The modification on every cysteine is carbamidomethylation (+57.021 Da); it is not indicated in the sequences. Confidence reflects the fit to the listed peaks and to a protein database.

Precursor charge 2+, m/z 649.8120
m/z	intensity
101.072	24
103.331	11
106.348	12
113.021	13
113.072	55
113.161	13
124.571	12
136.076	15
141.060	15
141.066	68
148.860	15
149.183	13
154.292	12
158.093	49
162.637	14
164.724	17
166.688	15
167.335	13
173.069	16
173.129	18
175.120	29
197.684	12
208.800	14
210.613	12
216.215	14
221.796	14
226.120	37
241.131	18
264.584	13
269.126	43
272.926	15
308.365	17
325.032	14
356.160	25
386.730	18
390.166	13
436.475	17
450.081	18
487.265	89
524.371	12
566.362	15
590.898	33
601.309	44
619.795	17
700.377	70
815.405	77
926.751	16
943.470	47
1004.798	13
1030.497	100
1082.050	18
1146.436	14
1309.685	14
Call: [Carbamyl]-PQSQDVNPNTR (prob. 99%)
Modified residues: carbamylation on the N-terminus
Molecular formula: C51H83N19O21
Mass error: +6.4 ppm
Matched intensity: 55%
Bond coverage: 8 of 10
Protein: Titin (TTN, Q8WZ42)
Location: 5701-5711
Observed mass: 1297.609 Da
Order taken from the database: P8-T10
Assignments:
101.072: imm(Q)
113.072: a1
141.066: b1
158.093: y1-NH3
175.120: y1
241.131: a2
269.126: b2
356.160: b3
487.265: y4
601.309: y5
700.377: y6
815.405: y7
943.470: y8
1030.497: y9

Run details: This one is from Homo sapiens. Sample details: clinical group: histologically normal; time: adult; material: heart; extract: basic reversed-phase peptide fractionation; method: basic reversed-phase fractionation, LTQ Orbitrap Velos; fraction: 15. The digest was prepared with trypsin. Note that fragmentation was by HCD.